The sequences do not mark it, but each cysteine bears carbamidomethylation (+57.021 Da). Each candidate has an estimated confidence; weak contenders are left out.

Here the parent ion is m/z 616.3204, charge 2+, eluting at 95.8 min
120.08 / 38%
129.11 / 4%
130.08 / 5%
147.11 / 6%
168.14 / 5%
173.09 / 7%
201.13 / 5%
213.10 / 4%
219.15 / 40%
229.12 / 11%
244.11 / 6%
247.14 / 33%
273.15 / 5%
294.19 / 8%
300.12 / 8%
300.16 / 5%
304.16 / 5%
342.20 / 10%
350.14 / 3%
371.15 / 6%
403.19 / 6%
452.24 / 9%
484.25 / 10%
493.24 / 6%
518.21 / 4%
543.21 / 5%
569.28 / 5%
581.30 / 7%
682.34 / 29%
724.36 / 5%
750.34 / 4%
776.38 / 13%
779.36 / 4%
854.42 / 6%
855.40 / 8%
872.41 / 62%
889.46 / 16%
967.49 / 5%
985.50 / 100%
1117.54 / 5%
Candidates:
- FVIW[+3.9949]TESAFK (90%)
Chemical formula: C60H86N12O16
Calculated mass: 1230.6285 Da
Mass error: -1.8 ppm
Share of listed intensity explained: 69%
Bond coverage: 6 of 9
Order taken from the database: F1-V2, S7-F9
Matched peaks:
985.50 y8
872.41 y7
219.15 a2
120.08 imm. F
247.14 b2
682.34 y6
484.25 y8-H2O++
452.24 y4
855.40 y7-NH3
581.30 y5
854.42 y7-H2O
147.11 y1
493.24 y8++
967.49 y8-H2O

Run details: The sample: organism: Hordeum vulgare; strain: Golden Promise; material: embryo; extract: phosphopeptide enrichment (HAMMOC, titania). Digestion protease: trypsin. Instrument used: TripleTOF 5600.